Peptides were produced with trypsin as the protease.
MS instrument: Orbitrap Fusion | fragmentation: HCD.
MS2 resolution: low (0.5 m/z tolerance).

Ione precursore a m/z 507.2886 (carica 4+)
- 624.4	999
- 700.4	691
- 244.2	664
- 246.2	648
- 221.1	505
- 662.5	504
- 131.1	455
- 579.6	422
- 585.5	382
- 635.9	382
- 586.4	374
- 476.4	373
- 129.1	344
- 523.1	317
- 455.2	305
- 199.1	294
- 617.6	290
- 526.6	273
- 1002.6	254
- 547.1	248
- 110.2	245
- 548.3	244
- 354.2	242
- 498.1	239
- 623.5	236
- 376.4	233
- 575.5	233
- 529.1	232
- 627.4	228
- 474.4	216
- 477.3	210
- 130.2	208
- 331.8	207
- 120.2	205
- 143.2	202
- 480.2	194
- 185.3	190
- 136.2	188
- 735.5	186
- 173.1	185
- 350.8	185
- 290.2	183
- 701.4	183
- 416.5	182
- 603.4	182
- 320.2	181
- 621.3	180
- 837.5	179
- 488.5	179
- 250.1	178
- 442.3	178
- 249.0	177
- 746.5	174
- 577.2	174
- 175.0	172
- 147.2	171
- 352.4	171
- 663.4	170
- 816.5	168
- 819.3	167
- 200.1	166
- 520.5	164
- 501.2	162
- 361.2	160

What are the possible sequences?
- (+57.02)-TLGLHTVPVTLHPEVEVK [probable, 85%]

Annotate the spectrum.
110.2 [imm. H], 129.1 [y1-H2O], 131.1 [a1], 147.2 [y1], 244.2 [a2], 246.2 [y2], 290.2 [b5++], 350.8 [y6++], 442.3 [b4], 474.4 [y4], 488.5 [b9++], 526.6 [y9++], 603.4 [y5], 624.4 [y11++], 700.4 [y6], 701.4 [y6 isotope], 837.5 [y7]

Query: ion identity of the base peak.
m/z 624.4, ion y11++, the last 11 residues (PVTLHPEVEVK), charge 2+.